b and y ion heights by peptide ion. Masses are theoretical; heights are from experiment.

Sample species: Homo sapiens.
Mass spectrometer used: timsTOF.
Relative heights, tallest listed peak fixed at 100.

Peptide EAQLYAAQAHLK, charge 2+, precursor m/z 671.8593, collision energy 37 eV
mz:260.1969 int:6 assignment:y2+,
mz:329.1456 int:52 assignment:b3+,
mz:397.2558 int:14 assignment:y3+,
mz:442.2296 int:18 assignment:b4+,
mz:468.2929 int:16 assignment:y4+,
mz:596.3515 int:20 assignment:y5+,
mz:605.2930 int:12 assignment:b5+,
mz:667.3886 int:37 assignment:y6+,
mz:676.3301 int:4 assignment:b6+,
mz:738.4257 int:100 assignment:y7+,
mz:747.3672 int:3 assignment:b7+,
mz:875.4258 int:2 assignment:b8+,
mz:901.4890 int:99 assignment:y8+,
mz:946.4629 int:5 assignment:b9+,
mz:1014.5731 int:46 assignment:y9+,
mz:1083.5217 int:2 assignment:b10+,
mz:1142.6317 int:7 assignment:y10+,
mz:1196.6058 int:1 assignment:b11+,
mz:1213.6688 int:1 assignment:y11+

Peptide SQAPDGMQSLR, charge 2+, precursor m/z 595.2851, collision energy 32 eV
mz:216.0979 int:80 assignment:b2+,
mz:287.1350 int:86 assignment:b3+,
mz:375.2350 int:45 assignment:y3+,
mz:503.2936 int:64 assignment:y4+,
mz:634.3341 int:64 assignment:y5+,
mz:691.3556 int:59 assignment:y6+,
mz:806.3825 int:30 assignment:y7+,
mz:903.4353 int:100 assignment:y8+,
mz:974.4724 int:37 assignment:y9+

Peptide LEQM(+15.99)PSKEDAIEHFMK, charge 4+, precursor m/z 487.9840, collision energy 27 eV
mz:243.1339 int:50 assignment:b2+,
mz:278.1533 int:62 assignment:y2+,
mz:371.1925 int:58 assignment:b3+,
mz:402.7073 int:83 assignment:y6++,
mz:425.2217 int:22 assignment:y3+,
mz:438.2258 int:76 assignment:y7++,
mz:480.2288 int:83 assignment:b8++,
mz:518.2279 int:38 assignment:b4+,
mz:560.2606 int:55 assignment:y9++,
mz:562.2806 int:35 assignment:y4+,
mz:615.2807 int:75 assignment:b5+,
mz:624.3081 int:100 assignment:y10++,
mz:667.8241 int:57 assignment:y11++,
mz:691.3232 int:68 assignment:y5+,
mz:702.3127 int:23 assignment:b6+,
mz:716.3505 int:43 assignment:y12++,
mz:789.8682 int:53 assignment:y13++,
mz:804.4073 int:40 assignment:y6+,
mz:875.4444 int:48 assignment:y7+,
mz:990.4713 int:34 assignment:y8+,
mz:1119.5139 int:26 assignment:y9+,
mz:1145.5143 int:29 assignment:b10+,
mz:1247.6089 int:15 assignment:y10+,
mz:1334.6409 int:31 assignment:y11+

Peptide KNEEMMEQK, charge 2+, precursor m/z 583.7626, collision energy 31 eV
mz:243.1452 int:52 assignment:b2+,
mz:501.2303 int:83 assignment:b4+,
mz:666.2949 int:100 assignment:y5+,
mz:795.3375 int:40 assignment:y6+,
mz:892.3539 int:63 assignment:b7+,
mz:924.3801 int:34 assignment:y7+,
mz:1020.4125 int:42 assignment:b8+,
mz:1038.4231 int:43 assignment:y8+

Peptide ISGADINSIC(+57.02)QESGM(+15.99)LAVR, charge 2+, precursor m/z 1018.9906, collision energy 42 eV
mz:345.2245 int:98 assignment:y3+,
mz:458.3085 int:100 assignment:y4+,
mz:557.2930 int:56 assignment:b6+,
mz:662.3654 int:56 assignment:y6+,
mz:671.3359 int:36 assignment:b7+,
mz:749.3975 int:55 assignment:y7+,
mz:758.3679 int:35 assignment:b8+,
mz:871.4520 int:71 assignment:b9+,
mz:878.4400 int:46 assignment:y8+,
mz:1166.5293 int:34 assignment:y10+,
mz:1366.6454 int:46 assignment:y12+,
mz:1480.6882 int:30 assignment:y13+

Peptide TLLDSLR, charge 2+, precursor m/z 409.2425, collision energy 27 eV
mz:288.2030 int:62 assignment:y2+,
mz:375.2350 int:23 assignment:y3+,
mz:490.2620 int:63 assignment:y4+,
mz:603.3461 int:100 assignment:y5+,
mz:716.4301 int:28 assignment:y6+

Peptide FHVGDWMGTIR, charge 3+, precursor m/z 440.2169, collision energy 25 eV
mz:285.1346 int:24 assignment:b2+,
mz:288.2030 int:14 assignment:y2+,
mz:289.1600 int:27 assignment:y5++,
mz:371.6690 int:23 assignment:b6++,
mz:384.2030 int:24 assignment:b3+,
mz:389.2507 int:11 assignment:y3+,
mz:441.2245 int:7 assignment:b4+,
mz:446.2722 int:100 assignment:y4+,
mz:556.2514 int:24 assignment:b5+,
mz:577.3126 int:11 assignment:y5+,
mz:742.3307 int:32 assignment:b6+,
mz:878.4189 int:18 assignment:y7+

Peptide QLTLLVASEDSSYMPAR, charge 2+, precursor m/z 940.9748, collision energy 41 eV
mz:343.1976 int:100 assignment:b3+,
mz:343.2088 int:91 assignment:y3+,
mz:456.2816 int:36 assignment:b4+,
mz:474.2493 int:47 assignment:y4+,
mz:569.3657 int:36 assignment:b5+,
mz:637.3126 int:87 assignment:y5+,
mz:668.4341 int:53 assignment:b6+,
mz:724.3447 int:24 assignment:y6+,
mz:739.4713 int:38 assignment:b7+,
mz:811.3767 int:56 assignment:y7+,
mz:826.5033 int:52 assignment:b8+,
mz:926.4036 int:55 assignment:y8+,
mz:1055.4463 int:45 assignment:y9+,
mz:1142.4783 int:23 assignment:y10+,
mz:1213.5154 int:41 assignment:y11+,
mz:1312.5837 int:67 assignment:y12+,
mz:1425.6678 int:20 assignment:y13+

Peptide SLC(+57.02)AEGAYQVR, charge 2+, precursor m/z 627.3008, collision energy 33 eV
mz:274.1874 int:64 assignment:y2+,
mz:361.1540 int:66 assignment:b3+,
mz:402.2459 int:99 assignment:y3+,
mz:432.1911 int:46 assignment:b4+,
mz:565.3093 int:37 assignment:y4+,
mz:618.2552 int:46 assignment:b6+,
mz:636.3464 int:34 assignment:y5+,
mz:693.3679 int:58 assignment:y6+,
mz:822.4105 int:100 assignment:y7+,
mz:893.4476 int:88 assignment:y8+,
mz:1053.4781 int:75 assignment:y9+

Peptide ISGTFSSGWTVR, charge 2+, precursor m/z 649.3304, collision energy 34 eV
mz:201.1234 int:55 assignment:b2+,
mz:258.1448 int:58 assignment:b3+,
mz:359.1925 int:42 assignment:b4+,
mz:561.3143 int:42 assignment:y4+,
mz:593.2930 int:37 assignment:b6+,
mz:618.3358 int:69 assignment:y5+,
mz:705.3679 int:47 assignment:y6+,
mz:792.3999 int:88 assignment:y7+,
mz:939.4683 int:63 assignment:y8+,
mz:1040.5160 int:65 assignment:y9+,
mz:1097.5375 int:61 assignment:y10+,
mz:1123.5419 int:34 assignment:b11+,
mz:1184.5695 int:100 assignment:y11+

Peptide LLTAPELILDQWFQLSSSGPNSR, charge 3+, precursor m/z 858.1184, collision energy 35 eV
mz:473.2467 int:41 assignment:y4+,
mz:530.2681 int:98 assignment:y5+,
mz:617.3002 int:35 assignment:y6+,
mz:625.3555 int:38 assignment:b6+,
mz:704.3322 int:68 assignment:y7+,
mz:738.4396 int:37 assignment:b7+,
mz:791.3642 int:100 assignment:y8+,
mz:851.5237 int:44 assignment:b8+,
mz:1032.5068 int:43 assignment:y10+,
mz:1079.6346 int:51 assignment:b10+